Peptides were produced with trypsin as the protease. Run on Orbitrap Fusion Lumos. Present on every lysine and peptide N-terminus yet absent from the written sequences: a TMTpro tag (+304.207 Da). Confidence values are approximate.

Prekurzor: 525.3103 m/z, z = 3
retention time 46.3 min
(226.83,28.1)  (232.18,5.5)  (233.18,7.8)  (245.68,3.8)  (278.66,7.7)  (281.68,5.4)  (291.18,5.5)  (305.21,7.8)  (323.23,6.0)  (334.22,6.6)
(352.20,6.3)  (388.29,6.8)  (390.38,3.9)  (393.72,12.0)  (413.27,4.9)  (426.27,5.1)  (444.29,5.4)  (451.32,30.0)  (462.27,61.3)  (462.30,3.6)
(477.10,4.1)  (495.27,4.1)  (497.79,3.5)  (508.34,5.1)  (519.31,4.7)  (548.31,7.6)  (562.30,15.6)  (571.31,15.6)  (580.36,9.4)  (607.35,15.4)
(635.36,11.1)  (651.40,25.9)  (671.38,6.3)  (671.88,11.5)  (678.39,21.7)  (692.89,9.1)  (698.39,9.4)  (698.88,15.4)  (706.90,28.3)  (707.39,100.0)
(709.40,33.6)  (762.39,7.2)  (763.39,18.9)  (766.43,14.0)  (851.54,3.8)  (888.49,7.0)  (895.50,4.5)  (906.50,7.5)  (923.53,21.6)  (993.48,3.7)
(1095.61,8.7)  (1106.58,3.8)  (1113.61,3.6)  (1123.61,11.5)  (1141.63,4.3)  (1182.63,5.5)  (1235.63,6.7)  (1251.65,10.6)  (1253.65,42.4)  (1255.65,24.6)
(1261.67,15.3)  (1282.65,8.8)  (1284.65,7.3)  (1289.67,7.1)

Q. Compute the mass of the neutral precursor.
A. Neutral mass: 1572.909 Da; formula: (m/z − 1.00728) × 3.

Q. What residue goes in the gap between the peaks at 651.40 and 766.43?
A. The step is 115.03; aspartate (D) has residue mass 115.03 and matches it.

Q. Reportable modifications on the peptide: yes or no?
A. No, there is none to report.

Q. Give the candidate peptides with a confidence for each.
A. RYAIDAEK (prob. 0.98)

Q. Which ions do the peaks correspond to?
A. 281.68 (y2-H2O++); 305.21 (tag ion); 451.32 (y1); 462.27 (b5++); 497.79 (b6++); 519.31 (parent-H2O+++); 548.31 (y7-H2O++); 562.30 (b7++); 580.36 (y2); 607.35 (b2-NH3); 651.40 (y3); 678.39 (b3-NH3); 766.43 (y4); 906.50 (b5-NH3); 923.53 (b5); 1095.61 (y7-H2O); 1106.58 (b7-NH3); 1113.61 (y7); 1123.61 (b7)

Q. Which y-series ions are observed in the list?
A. y1, y2, y3, y4 and y7.